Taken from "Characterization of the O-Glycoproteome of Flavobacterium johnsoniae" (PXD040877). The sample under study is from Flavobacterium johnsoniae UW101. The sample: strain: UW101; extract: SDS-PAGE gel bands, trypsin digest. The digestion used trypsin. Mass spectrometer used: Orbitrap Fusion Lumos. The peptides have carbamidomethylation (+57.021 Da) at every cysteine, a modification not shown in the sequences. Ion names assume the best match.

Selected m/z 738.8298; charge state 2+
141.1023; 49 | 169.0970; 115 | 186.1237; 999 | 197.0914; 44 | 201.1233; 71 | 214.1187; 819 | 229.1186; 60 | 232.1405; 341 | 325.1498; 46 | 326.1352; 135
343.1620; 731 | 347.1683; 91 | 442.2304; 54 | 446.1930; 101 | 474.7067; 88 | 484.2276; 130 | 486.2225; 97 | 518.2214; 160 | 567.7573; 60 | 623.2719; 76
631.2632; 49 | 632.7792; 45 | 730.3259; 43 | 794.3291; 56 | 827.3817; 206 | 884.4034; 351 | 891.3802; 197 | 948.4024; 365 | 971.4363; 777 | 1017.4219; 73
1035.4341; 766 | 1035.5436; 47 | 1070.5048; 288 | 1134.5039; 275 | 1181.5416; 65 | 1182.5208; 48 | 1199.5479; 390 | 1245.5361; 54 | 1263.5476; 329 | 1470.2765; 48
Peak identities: 232.1405 is y2 +GR, 347.1683 is y3 +D, 484.2276 is y4 +H, 631.2632 is y5 +M[+15.9949], 794.3291 is y6 +Y, 891.3802 is y7 +P, 446.1930 is y7^2, 948.4024 is y8 +G, 474.7067 is y8^2, 1035.4341 is y9 +S, 518.2214 is y9^2, 1134.5039 is y10 +V, 567.7573 is y10^2, 1263.5476 is y11 +E, 214.1187 is b2 +NV, 343.1620 is b3 +E, 442.2304 is b4 +V, 623.2719 is b11^2, 827.3817 is y7-CH4SO, 884.4034 is y8-CH4SO, 971.4363 is y9-CH4SO, 1017.4219 is y9-H2O, 486.2225 is y9-CH4SO^2, 1070.5048 is y10-CH4SO, 1199.5479 is y11-CH4SO, 197.0914 is b2-NH3, 325.1498 is b3-H2O, 326.1352 is b3-NH3, 186.1237 is a2, 730.3259 is prec-NH3^2, 201.1233 is int. VE-CO, 229.1186 is int. VE
Interpretation: NVEVSGPYM[+15.9949]HDGR (99%)
PTMs: oxidation on M9 | Precursor error: -0.9 ppm | Explained intensity: 95% | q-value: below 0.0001 | Species: Flavobacterium johnsoniae | Precursor neutral mass: 1475.645 Da